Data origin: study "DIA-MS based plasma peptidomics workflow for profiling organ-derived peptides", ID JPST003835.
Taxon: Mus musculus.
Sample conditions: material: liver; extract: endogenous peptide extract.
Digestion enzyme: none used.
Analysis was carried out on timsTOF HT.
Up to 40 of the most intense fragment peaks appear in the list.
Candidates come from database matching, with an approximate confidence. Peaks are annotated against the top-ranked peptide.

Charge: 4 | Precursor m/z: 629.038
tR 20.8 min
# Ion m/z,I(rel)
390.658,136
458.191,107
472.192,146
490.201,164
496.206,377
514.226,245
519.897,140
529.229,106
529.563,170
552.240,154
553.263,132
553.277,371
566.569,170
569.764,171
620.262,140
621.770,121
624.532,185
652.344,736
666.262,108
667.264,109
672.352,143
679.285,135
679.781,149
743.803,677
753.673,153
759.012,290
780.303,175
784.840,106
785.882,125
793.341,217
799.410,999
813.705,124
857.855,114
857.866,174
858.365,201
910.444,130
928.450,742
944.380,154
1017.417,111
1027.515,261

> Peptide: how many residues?
Residues: 21.

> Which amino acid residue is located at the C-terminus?
Glycine, written G.

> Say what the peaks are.
mz,ion
799.410,y7
928.450,y8
652.344,y6
743.803,b12²⁺
496.206,b12³⁺
553.277,y5
759.012,b19³⁺
1027.515,y9
793.341,b13²⁺
624.532,precursor-H2O⁴⁺
780.303,b6
529.563,b13³⁺ M+1
679.781,b11²⁺ M+1
472.192,b7²⁺
390.658,b6²⁺
679.285,b11²⁺
910.444,y8-H2O
785.882,y14²⁺
621.770,b10²⁺
857.855,b14²⁺
666.262,b5
458.191,internal NDEV
529.229,b13³⁺

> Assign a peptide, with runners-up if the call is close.
[+42.0106]-AHYHDNYGKNDEVEFVRTGYG [0.99]

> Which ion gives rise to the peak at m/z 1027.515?
It is y9 at m/z 1027.515: the last 9 residues (VEFVRTGYG), charge 1+.

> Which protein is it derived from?
Uricase (Uox, P25688), residues 2 to 22.

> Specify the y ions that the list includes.
y5, y6, y7, y8, y9 and y14.